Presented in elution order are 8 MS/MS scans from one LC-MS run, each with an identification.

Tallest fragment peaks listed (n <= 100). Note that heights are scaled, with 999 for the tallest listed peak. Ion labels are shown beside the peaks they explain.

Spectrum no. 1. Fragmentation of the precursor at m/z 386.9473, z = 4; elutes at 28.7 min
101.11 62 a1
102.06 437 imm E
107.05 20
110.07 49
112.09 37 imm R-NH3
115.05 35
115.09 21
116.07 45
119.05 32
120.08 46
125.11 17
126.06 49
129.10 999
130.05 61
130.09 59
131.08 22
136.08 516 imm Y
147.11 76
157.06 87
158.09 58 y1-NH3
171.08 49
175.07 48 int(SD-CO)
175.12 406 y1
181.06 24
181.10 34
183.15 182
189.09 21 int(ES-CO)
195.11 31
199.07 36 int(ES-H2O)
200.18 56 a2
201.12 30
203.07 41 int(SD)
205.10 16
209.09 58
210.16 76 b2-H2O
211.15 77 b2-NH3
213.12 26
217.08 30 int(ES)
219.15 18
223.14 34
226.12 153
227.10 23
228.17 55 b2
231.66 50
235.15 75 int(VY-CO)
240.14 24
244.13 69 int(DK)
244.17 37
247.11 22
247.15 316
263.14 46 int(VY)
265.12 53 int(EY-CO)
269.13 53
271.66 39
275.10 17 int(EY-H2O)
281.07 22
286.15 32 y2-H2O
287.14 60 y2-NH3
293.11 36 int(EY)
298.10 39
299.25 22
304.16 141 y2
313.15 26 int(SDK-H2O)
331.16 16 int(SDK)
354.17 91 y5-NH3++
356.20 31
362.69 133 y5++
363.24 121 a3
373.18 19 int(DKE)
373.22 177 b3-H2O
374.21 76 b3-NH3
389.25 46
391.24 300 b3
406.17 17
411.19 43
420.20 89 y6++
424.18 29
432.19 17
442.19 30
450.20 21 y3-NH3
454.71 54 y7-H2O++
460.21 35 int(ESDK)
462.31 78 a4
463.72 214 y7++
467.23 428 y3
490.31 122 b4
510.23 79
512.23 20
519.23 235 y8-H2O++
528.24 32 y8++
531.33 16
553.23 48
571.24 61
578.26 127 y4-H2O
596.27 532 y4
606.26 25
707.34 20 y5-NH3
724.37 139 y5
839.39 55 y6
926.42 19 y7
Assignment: KVYVESDKEYER - confident
Modifications: none; Precursor neutral mass: 1543.760 Da

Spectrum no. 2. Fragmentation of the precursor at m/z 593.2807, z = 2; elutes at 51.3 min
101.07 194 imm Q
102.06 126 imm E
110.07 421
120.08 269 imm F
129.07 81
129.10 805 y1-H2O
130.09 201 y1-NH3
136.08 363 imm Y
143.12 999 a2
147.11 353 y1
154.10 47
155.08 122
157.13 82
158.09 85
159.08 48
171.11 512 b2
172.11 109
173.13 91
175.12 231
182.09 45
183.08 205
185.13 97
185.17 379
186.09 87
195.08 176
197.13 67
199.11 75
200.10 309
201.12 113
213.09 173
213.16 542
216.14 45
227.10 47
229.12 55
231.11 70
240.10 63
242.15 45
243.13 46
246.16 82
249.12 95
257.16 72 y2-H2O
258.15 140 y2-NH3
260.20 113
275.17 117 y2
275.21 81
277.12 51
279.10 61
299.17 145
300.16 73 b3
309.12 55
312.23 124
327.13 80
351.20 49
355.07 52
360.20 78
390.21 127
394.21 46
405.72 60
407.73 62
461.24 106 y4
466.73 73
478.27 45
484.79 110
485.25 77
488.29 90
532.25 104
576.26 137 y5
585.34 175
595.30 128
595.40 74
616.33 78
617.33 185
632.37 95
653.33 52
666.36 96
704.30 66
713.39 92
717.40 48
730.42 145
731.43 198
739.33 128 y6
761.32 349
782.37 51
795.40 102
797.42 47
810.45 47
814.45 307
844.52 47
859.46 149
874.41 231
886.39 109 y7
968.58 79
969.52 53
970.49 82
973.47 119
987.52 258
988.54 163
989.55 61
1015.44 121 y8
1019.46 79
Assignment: AVEFYDADQK - confident
Modifications: none; Precursor neutral mass: 1184.547 Da
Likely co-fragmented peptide: VLVLGGDGDNAR (2+), giving y1 175.12, b2 213.16, y2 246.16, b3 312.23, y3 360.20, y5 532.25, y7 704.30, y8 761.32, y9 874.41, y10 973.47

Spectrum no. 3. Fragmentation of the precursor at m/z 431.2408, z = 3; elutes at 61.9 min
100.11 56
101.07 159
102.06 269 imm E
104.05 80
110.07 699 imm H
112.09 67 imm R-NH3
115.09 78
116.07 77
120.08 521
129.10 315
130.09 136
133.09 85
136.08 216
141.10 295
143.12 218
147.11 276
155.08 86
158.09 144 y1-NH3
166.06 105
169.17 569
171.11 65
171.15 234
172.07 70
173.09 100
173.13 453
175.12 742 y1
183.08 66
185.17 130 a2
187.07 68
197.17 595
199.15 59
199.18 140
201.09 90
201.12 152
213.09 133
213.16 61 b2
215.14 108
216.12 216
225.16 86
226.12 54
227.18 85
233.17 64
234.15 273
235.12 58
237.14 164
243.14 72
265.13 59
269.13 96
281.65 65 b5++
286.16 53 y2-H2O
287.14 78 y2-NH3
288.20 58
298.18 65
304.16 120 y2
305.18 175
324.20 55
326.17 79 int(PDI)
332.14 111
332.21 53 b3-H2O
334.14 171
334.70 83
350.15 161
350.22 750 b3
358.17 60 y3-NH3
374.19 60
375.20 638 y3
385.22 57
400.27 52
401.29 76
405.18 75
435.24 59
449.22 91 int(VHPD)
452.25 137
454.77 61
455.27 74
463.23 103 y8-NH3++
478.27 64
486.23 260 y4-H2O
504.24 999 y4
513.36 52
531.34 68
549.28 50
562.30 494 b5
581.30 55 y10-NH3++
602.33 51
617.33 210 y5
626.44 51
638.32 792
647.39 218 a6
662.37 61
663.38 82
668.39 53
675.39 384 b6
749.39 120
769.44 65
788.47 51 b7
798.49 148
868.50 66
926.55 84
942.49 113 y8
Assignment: IVHPDILEAER - confident
Modifications: none; Precursor neutral mass: 1290.701 Da

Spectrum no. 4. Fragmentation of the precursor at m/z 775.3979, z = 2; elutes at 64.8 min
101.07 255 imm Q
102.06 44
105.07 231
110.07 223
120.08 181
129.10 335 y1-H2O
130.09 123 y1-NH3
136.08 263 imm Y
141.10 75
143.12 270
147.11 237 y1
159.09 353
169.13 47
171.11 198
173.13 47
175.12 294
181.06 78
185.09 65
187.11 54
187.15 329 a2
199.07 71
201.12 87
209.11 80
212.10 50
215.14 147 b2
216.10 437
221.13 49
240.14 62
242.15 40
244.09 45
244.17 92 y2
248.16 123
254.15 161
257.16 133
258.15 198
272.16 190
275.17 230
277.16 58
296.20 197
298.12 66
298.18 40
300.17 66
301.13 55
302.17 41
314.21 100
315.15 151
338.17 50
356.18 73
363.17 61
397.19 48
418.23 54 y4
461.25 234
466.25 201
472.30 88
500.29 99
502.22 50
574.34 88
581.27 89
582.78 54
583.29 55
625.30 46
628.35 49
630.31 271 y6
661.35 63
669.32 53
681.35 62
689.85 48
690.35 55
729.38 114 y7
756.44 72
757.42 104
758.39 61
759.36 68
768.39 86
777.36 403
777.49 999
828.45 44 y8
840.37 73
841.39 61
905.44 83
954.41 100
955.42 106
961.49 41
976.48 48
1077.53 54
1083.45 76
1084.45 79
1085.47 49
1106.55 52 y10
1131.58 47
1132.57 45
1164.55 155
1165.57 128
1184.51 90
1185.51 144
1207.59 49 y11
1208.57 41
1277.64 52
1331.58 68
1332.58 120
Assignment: TLQTDYVVPDSSPK - fairly confident / GITISTAHVEYETK with an M+1 precursor - doubtful
Modifications: none; Precursor neutral mass: 1548.781 Da
Likely co-fragmented peptide: SQFTENC(+57.02)VDGSFR (2+), giving y1 175.12, b2 216.10, b3 363.17, y4 466.25, y5 581.27, y7 840.37, y8 954.41, y9 1083.45, y10 1184.51, y11 1331.58

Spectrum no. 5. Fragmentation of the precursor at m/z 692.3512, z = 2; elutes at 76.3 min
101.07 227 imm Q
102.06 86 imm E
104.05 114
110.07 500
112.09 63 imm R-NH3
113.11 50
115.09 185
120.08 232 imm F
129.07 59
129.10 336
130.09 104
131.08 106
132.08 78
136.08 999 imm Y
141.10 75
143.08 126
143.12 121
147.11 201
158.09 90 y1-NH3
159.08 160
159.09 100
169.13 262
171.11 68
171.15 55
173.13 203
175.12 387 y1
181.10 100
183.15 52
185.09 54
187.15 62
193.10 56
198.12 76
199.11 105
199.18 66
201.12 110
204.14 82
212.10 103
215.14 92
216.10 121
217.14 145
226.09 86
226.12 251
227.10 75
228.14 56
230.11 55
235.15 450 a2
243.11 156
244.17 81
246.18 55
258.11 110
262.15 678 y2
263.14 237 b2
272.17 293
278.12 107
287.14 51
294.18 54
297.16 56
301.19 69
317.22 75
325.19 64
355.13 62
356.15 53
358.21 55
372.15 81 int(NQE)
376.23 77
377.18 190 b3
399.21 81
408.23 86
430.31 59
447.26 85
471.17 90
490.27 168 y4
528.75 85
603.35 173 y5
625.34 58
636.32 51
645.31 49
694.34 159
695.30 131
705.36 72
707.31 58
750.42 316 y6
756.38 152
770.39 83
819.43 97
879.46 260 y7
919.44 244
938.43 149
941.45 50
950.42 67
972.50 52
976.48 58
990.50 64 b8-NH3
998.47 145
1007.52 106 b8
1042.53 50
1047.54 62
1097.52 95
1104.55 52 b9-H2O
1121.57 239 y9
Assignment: VYNQEFIIDSR - confident
Modifications: none; Precursor neutral mass: 1382.688 Da

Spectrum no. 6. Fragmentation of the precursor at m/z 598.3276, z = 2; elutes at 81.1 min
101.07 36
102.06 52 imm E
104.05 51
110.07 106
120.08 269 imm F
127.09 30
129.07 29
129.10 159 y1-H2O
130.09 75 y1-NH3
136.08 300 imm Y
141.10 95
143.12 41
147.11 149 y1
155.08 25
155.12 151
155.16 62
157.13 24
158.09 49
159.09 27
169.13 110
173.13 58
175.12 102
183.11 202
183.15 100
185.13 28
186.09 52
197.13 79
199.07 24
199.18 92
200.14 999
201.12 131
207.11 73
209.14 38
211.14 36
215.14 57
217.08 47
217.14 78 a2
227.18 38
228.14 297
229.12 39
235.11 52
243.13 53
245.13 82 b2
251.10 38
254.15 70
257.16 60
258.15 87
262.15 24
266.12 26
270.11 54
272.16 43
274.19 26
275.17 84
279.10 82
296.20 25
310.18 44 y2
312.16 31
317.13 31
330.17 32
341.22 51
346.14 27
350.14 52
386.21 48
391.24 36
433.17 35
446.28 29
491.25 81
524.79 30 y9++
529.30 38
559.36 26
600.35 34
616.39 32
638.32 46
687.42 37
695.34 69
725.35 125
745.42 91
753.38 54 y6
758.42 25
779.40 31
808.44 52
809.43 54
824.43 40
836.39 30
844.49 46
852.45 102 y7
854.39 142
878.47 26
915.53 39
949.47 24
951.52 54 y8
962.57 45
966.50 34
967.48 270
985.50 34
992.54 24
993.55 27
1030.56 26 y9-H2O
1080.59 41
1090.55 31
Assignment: FPVVSENLYK - confident
Modifications: none; Precursor neutral mass: 1194.641 Da

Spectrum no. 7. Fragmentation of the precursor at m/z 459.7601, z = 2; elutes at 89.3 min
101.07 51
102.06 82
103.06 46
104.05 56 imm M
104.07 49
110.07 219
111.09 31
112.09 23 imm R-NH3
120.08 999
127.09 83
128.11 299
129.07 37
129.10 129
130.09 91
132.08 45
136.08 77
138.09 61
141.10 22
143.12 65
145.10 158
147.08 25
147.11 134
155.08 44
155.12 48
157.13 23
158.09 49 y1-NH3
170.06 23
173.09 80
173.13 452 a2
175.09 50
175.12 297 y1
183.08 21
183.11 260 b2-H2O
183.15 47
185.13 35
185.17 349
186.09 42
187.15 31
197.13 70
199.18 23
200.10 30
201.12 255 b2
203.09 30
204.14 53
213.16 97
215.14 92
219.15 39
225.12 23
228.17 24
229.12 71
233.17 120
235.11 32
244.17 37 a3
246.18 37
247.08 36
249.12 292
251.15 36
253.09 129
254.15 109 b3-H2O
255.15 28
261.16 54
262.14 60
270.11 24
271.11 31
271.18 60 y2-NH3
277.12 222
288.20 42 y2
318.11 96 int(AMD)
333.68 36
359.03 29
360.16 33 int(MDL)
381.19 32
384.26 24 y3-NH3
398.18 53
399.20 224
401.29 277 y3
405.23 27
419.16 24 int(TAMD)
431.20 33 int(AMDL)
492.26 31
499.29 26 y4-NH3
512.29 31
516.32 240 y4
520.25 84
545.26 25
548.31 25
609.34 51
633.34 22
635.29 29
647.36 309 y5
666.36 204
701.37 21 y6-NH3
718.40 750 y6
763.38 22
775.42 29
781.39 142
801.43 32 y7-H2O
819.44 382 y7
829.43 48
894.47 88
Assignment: VTAMDLLR - confident
Modifications: none; Precursor neutral mass: 917.506 Da

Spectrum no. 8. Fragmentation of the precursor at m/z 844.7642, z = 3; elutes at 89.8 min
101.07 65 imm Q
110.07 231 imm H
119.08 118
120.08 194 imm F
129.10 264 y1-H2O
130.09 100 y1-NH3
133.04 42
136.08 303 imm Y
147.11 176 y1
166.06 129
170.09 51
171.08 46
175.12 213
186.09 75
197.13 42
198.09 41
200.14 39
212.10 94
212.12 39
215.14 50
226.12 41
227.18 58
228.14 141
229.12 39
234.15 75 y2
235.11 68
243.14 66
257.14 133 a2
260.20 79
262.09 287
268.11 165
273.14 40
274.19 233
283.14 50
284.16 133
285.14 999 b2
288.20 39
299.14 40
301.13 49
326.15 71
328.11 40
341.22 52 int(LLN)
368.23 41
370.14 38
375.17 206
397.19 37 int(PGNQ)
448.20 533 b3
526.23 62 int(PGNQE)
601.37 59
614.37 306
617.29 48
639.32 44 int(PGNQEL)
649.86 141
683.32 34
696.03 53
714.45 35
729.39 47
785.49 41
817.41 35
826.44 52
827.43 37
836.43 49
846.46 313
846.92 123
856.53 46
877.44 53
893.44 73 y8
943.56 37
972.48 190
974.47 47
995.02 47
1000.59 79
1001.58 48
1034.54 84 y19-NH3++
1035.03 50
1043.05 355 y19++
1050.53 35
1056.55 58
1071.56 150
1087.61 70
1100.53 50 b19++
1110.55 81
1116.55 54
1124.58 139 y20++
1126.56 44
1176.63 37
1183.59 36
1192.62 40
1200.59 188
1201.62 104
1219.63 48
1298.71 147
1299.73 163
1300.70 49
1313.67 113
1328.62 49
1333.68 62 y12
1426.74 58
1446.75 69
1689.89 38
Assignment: FHYPGNQELLNAVRPGYENVSK - fairly confident
Modifications: none; Precursor neutral mass: 2531.271 Da
Likely co-fragmented peptide: TC(+57.02)LLEVENDPTQLR (2+), giving y1 175.12, b2 262.09, y2 288.20, b3 375.17, y5 614.37, y6 729.39, y8 972.48, y9 1071.56, y10 1200.59, y11 1313.67

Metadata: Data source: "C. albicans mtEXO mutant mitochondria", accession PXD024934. Sample species: Candida albicans. Recorded for this sample: material: isolated mitochondria; extract: FASP trypsin digest. Proteins were proteolysed with trypsin. Acquired on LTQ Orbitrap Elite with HCD.